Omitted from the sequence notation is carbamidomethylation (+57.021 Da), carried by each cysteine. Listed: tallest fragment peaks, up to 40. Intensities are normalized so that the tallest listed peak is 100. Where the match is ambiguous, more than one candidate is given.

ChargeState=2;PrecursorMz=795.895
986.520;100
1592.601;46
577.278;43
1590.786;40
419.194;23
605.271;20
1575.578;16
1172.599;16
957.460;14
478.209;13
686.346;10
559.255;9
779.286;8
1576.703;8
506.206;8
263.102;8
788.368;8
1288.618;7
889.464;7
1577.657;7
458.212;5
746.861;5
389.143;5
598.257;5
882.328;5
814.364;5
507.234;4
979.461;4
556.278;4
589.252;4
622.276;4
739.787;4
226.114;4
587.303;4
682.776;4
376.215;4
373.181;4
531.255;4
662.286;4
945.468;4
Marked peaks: 986.520 y9, 577.278 a5, 1590.786 precursor, 419.194 b4, 605.271 b5, 1172.599 y10, 506.206 int GFDW, 889.464 y8
Putative IDs:
1. VGFDWPTANEVLDK 0.60
Measured neutral mass: 1589.775 Da

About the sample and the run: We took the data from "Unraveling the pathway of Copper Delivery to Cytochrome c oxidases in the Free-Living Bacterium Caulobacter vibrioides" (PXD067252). The sample was prepared from Caulobacter vibrioides NA1000. Sample details: strain: NA1000; material: whole cells. Cleaved with trypsin. The mass spectrometer was timsTOF Pro.